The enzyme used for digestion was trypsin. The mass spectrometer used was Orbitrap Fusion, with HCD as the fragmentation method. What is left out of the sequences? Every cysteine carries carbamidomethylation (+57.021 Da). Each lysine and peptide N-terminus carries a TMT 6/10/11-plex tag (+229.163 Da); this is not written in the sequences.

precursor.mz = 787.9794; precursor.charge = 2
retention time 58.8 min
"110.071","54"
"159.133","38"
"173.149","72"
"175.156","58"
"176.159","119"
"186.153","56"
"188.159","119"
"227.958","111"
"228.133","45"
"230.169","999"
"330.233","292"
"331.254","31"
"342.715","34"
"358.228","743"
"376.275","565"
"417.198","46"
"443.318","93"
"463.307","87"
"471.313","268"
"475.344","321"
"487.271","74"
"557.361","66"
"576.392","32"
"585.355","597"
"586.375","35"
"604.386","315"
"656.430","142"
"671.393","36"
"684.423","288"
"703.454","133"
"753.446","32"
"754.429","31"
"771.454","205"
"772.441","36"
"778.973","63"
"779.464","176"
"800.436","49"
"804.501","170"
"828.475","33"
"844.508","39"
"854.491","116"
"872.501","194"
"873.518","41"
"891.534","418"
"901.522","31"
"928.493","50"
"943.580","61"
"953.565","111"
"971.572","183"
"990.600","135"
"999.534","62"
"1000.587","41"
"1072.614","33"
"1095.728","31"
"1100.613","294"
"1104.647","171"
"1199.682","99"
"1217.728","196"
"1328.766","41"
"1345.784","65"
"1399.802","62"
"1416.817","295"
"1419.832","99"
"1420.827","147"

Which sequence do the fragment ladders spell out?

Precursor record: m/z 787.9794 | charge 2+ | neutral mass 1573.944 Da.

The y ions, taken from the C-terminus, build up from water plus a proton (19.018):
y1 376.275: +357.257 = K(+229.16)
y2 475.344: +99.069 = V
y3 604.386: +129.042 = E
y4 703.454: +99.068 = V
y5 804.501: +101.047 = T
y6 891.534: +87.033 = S
y7 990.600: +99.066 = V
y8 1104.647: +114.047 = N
y9 1217.728: +113.081 = L/I
What is left from the last y ion to MH+: 357.22 = Q with the terminal +229.16

For the b series, read from the N-terminus and start from a proton (1.007):
b1 358.228: +357.221 = Q with the terminal +229.16
b2 471.313: +113.085 = L/I
b3 585.355: +114.042 = N
b4 684.423: +99.068 = V
b5 771.454: +87.031 = S
b6 872.501: +101.047 = T
b7 971.572: +99.071 = V
b8 1100.613: +129.041 = E
b9 1199.682: +99.069 = V
Gap between the last b ion and the whole peptide (MH+, less water): 357.26 = K(+229.16)

The peptide in the match is QLNVSTVEVK, at 1573.945 Da by calculation. These steps cannot tell L from I.

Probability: 0.99
What each peak is:
- y1, 376.28
- y2, 475.34
- y3, 604.39
- y4, 703.45
- y5, 804.50
- y6, 891.53
- y7, 990.60
- y8, 1104.65
- y9, 1217.73
- b1, 358.23
- b2, 471.31
- b3, 585.36
- b4, 684.42
- b5, 771.45
- b6, 872.50
- b7, 971.57
- b8, 1100.61
- b9, 1199.68
- y3-H2O, 586.38
- y6-H2O, 873.52
- b5-H2O, 753.45
- b5-NH3, 754.43
- b6-H2O, 854.49
- b7-H2O, 953.57
- a1, 330.23
- a2, 443.32
- a3, 557.36
- a4, 656.43
- a6, 844.51
- a7, 943.58
- a8, 1072.61
- precursor-H2O²⁺, 778.97
- precursor-NH3²⁺, 779.46
- internal-LN, 228.13
- internal-STVE, 417.20
- intact tag, 230.17